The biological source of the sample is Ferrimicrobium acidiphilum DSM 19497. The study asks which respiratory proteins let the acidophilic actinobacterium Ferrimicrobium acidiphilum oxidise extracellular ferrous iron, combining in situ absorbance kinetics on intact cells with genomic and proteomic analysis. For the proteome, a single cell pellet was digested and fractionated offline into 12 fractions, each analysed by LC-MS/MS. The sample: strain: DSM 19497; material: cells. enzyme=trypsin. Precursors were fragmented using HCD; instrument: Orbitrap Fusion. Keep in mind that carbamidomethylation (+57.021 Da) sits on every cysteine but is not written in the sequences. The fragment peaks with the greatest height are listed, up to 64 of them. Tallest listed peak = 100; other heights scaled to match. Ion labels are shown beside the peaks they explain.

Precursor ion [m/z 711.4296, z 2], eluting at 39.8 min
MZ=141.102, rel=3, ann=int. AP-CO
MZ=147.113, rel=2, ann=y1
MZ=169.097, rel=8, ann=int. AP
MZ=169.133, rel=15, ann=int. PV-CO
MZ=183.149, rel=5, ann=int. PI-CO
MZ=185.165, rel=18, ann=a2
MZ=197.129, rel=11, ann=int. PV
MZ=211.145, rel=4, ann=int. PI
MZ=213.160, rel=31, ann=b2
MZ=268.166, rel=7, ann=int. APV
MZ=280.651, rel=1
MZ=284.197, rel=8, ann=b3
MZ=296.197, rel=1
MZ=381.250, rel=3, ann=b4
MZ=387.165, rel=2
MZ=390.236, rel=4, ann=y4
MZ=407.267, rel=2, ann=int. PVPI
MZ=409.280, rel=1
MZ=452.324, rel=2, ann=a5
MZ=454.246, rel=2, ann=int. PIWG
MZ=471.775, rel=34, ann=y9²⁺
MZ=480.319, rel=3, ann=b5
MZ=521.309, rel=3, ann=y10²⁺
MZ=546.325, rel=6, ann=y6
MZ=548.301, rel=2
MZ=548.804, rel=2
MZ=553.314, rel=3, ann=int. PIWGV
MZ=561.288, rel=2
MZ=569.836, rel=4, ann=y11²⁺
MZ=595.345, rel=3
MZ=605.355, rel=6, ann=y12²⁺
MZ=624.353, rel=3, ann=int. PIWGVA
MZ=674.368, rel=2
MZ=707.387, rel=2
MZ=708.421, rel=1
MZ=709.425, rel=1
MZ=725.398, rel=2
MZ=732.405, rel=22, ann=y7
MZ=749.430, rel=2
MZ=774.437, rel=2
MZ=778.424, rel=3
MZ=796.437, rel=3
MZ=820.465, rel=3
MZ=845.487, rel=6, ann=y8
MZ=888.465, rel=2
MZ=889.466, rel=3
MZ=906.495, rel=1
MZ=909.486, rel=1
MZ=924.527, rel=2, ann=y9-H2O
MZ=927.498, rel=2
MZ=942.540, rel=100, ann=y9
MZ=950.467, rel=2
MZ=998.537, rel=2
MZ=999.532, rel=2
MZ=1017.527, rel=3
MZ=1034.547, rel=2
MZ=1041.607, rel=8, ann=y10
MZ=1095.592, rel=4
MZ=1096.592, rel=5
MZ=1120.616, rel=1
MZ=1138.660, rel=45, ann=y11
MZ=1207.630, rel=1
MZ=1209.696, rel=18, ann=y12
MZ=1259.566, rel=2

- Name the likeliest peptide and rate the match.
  {"VLAPVPIWGVATAK": "99%"}

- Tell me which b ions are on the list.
  b2, b3, b4 and b5.